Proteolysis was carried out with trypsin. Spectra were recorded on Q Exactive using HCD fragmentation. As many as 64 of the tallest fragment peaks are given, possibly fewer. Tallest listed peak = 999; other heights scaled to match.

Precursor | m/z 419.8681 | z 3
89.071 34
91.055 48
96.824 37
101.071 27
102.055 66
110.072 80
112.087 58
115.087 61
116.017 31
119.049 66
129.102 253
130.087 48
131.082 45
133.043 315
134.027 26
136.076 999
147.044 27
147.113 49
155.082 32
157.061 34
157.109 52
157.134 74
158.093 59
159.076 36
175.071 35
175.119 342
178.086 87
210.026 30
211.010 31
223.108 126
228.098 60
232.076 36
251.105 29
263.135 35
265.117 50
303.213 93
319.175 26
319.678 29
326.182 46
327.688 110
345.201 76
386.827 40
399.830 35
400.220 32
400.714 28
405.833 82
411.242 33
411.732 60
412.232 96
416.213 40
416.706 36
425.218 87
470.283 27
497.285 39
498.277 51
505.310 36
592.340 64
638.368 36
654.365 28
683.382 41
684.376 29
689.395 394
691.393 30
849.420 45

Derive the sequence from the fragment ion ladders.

The uncharged mass of the precursor at m/z 419.8681 (3+) is 1256.582 Da.

y ladder as read from the C-terminus, with water plus a proton (19.018) as the base:
y1 175.119: +156.101 = R
y2 303.213: +128.094 = K
y4 505.310: +202.097 = possibly A + M, or T + T (order not shown)
y5 592.340: +87.030 = S
y6 689.395: +97.055 = P
y7 849.420: +160.025 = C(+57.02)
Remainder from the last y ion to MH+: 408.17 = unidentified residues

Combined: {408.17}C[+57.0215]PS{202.097}KR. These steps give only the mass of each gap.

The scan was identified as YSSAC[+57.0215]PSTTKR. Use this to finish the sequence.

408.17 Da is YSSA, whose residues add up to 408.164.
202.097 Da is TT, whose residues add up to 202.095.
Total: 1256.582 Da calculated, 1256.582 Da from the precursor.

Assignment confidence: firm
Marked peaks: {"y1": 175.12, "y2": 303.21, "y4": 505.31, "y5": 592.34, "y6": 689.40, "y6++": 345.20, "y7": 849.42, "y7++": 425.22, "b2": 251.11, "y1-H2O": 157.11, "y1-NH3": 158.09, "y7-H2O++": 416.21, "y7-NH3++": 416.71, "a2": 223.11, "internal-SA-CO": 131.08, "internal-SS-H2O": 157.06, "internal-SA": 159.08, "internal-SS": 175.07, "internal-AC[+57.0215]": 232.08, "imm. R-NH3": 112.09, "imm. C(cam)": 133.04, "imm. Y": 136.08}